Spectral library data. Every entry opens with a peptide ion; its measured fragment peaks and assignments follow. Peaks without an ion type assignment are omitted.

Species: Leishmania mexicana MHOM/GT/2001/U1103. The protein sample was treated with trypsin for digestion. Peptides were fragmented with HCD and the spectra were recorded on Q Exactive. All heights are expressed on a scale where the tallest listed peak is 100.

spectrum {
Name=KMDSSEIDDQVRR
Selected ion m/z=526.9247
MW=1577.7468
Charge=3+
1) 771.372 [100] = y6-NH3
2) 602.799 [92] = y10 2+
3) 725.836 [88] = y12 2+
4) 279.677 [81] = y4 2+
5) 337.190 [63] = y5 2+
6) 660.314 [56] = y11 2+
7) 541.321 [48] = y4-NH3
8) 558.349 [44] = y4
9) 656.347 [42] = y5-NH3
10) 451.247 [34] = y7 2+
11) 286.104 [30] = internal SSE-H2O
12) 673.379 [23] = y5
13) 419.142 [17] = internal DSSE
14) 1100.548 [14] = y9-NH3
15) 334.106 [12] = internal MDS
16) 384.235 [12] = internal QVR
17) 1013.500 [12] = y8-NH3
18) 394.702 [12] = y6 2+
19) 304.113 [11] = internal SSE
20) 788.393 [11] = y6
21) 314.194 [11] = y2-NH3
22) 413.261 [10] = y3-NH3
23) 316.096 [9] = internal MDS-H2O
}
ID confidence: firm

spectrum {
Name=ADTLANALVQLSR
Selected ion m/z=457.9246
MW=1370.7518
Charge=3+
1) 602.362 [100] = y5
2) 503.293 [86] = y4
3) 375.235 [39] = y3
4) 187.144 [31] = internal TL-CO
5) 262.151 [29] = y2
6) 486.268 [26] = y4-NH3
7) 715.445 [24] = y6
8) 186.087 [20] = internal AN
9) 228.134 [20] = internal VQ
10) 245.124 [19] = y2-NH3
11) 257.124 [19] = internal ANA
12) 288.119 [18] = b3
13) 485.283 [16] = y4-H2O
14) 187.072 [16] = b2
15) 270.108 [15] = b3-H2O
16) 215.139 [13] = internal TL
17) 657.320 [13] = b7
18) 299.171 [12] = internal LAN
19) 639.309 [12] = b7-H2O
20) 971.563 [12] = y9
21) 197.128 [11] = internal TL-H2O
22) 900.526 [10] = y8
23) 383.192 [10] = b4-H2O
24) 786.482 [10] = y7
25) 370.208 [9] = internal LANA
26) 214.155 [9] = internal QL-CO
27) 358.207 [9] = y3-NH3
28) 454.231 [9] = b5-H2O
29) 341.218 [7] = internal LVQ
30) 585.338 [7] = y5-NH3
31) 401.202 [7] = b4
32) 217.081 [7] = internal DT
33) 569.260 [7] = b6-NH3
34) 185.129 [7] = internal LA
35) 472.242 [6] = b5
36) 199.071 [4] = internal DT-H2O
37) 584.352 [4] = y5-H2O
38) 286.175 [4] = internal TLA
39) 201.123 [4] = internal LS
40) 242.149 [4] = internal QL
}
ID confidence: firm

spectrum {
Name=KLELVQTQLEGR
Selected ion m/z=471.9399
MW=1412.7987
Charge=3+
1) 474.267 [100] = y4
2) 232.140 [93] = y2
3) 361.183 [68] = y3
4) 484.313 [56] = b4
5) 703.374 [50] = y6
6) 583.381 [49] = b5
7) 585.300 [49] = y5-NH3
8) 243.134 [47] = internal LE
9) 602.325 [36] = y5
10) 215.139 [32] = internal LE-CO
11) 555.387 [24] = a5
12) 212.103 [24] = internal QT-H2O
13) 353.218 [22] = b3-H2O
14) 215.114 [21] = y2-NH3
15) 371.230 [20] = b3
16) 230.114 [20] = internal QT
17) 343.169 [16] = y3-H2O
18) 456.318 [16] = a4
19) 356.220 [15] = b6 2+
20) 187.072 [12] = internal EG
21) 584.309 [10] = y5-H2O
22) 228.134 [9] = internal VQ
23) 711.443 [9] = b6
24) 457.242 [9] = y4-NH3
25) 242.186 [9] = b2
26) 342.201 [9] = internal ELV
27) 467.285 [8] = b4-NH3
28) 214.191 [8] = a2
29) 344.152 [8] = y3-NH3
30) 225.122 [7] = internal LE-H2O
}
ID confidence: firm

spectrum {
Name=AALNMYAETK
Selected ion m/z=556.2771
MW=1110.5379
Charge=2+
1) 248.160 [100] = y2
2) 448.240 [95] = y4
3) 611.304 [90] = y5
4) 856.387 [69] = y7
5) 359.194 [64] = y3-H2O
6) 742.342 [56] = y6
7) 409.153 [51] = internal NMY
8) 377.204 [47] = y3
9) 839.365 [24] = y7-NH3
10) 366.149 [20] = internal MYA
11) 230.150 [18] = y2-H2O
12) 430.226 [17] = y4-H2O
13) 480.193 [16] = internal NMYA
14) 593.289 [9] = y5-H2O
15) 364.149 [8] = internal YAE
16) 969.471 [8] = y8
17) 299.172 [7] = internal ALN
18) 256.165 [7] = b3
}
ID confidence: firm

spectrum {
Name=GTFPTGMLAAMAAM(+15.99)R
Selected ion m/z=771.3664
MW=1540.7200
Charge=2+
1) 673.344 [100] = y7-CH4SO
2) 1172.591 [100] = y12-CH4SO
3) 974.490 [85] = y10-CH4SO
4) 786.427 [78] = y8-CH4SO
5) 1075.539 [73] = y11-CH4SO
6) 737.343 [56] = y7
7) 917.470 [37] = y9-CH4SO
8) 666.302 [33] = y6
9) 850.426 [32] = y8
10) 1038.488 [32] = y10
11) 531.271 [23] = y5-CH4SO
12) 1236.593 [22] = y12
13) 400.231 [18] = y4-CH4SO
14) 288.136 [17] = b3-H2O
15) 1139.530 [16] = y11
16) 595.266 [16] = y5
17) 561.278 [15] = b6
18) 981.482 [11] = y9
19) 464.227 [9] = y4
}
ID confidence: good